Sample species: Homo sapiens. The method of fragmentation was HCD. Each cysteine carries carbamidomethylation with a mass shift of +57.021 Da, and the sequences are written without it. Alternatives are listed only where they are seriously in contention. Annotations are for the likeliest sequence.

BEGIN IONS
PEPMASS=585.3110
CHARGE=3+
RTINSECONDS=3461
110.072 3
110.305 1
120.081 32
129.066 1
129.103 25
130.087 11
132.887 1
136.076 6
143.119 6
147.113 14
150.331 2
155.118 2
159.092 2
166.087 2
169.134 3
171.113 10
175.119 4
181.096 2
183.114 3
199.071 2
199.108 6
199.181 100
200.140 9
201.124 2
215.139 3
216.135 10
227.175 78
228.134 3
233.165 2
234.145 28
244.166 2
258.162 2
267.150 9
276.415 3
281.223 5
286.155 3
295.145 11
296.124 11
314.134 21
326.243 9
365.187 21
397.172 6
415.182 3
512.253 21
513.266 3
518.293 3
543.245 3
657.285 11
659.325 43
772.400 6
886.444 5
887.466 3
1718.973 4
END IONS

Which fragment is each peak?
147.11 y1, 234.15 y2, 365.19 y3, 512.25 y4, 659.33 y5, 772.40 y6, 886.44 y7, 227.18 b2, 326.24 b3, 129.10 y1-H2O, 130.09 y1-NH3, 216.14 y2-H2O, 199.18 a2, 171.11 int. PT-CO, 181.10 int. PT-H2O, 199.11 int. PT, 200.14 int. NI-CO, 228.13 int. NI, 267.15 int. FF-CO, 295.15 int. FF, 296.12 int. PTD-H2O, 314.13 int. PTD, 415.18 int. PTDT, 657.29 int. PTDTQN, 120.08 immonium F

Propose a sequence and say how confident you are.
IIVPTDTQNIFFMSK (prob. 99%)

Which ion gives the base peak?
The identity of the m/z 199.181 peak is a2: the first 2 residues (II), charge 1+, minus CO.

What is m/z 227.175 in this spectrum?
m/z 227.175 is labelled b2, which refers to the first 2 residues (II), charge 1+.

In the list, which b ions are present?
b2 and b3.

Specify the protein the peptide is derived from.
Alpha-1-antichymotrypsin (SERPINA3, P01011), residues 402 to 416.